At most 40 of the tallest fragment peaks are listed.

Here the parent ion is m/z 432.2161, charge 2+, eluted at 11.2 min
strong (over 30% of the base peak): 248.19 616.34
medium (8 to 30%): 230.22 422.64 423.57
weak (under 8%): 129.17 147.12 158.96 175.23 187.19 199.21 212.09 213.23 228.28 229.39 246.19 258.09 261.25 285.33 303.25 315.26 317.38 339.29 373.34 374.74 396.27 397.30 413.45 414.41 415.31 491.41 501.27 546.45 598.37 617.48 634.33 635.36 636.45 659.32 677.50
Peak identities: 147.12 is y1, 248.19 is y2, 491.41 is y4, 677.50 is y5, 339.29 is y5++, 374.74 is y6++, 501.27 is b4, 616.34 is b5, 129.17 is y1-H2O, 230.22 is y2-H2O, 598.37 is b5-H2O, 423.57 is parent-H2O++, 617.48 is b5 13C
Suggested sequence: DAWKDTK
Chance of being right: 99%
Alternative assignments: -
Calculated mass: 862.4185 Da
Cleavages seen: 6 of 6
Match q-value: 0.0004

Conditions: Sample: Bacteroides thetaiotaomicron. The sample: strain: 3731. Proteins were digested with trypsin. How were the spectra acquired? On LTQ Orbitrap Classic, using CID. Expect fragment mass errors of up to 0.5 m/z.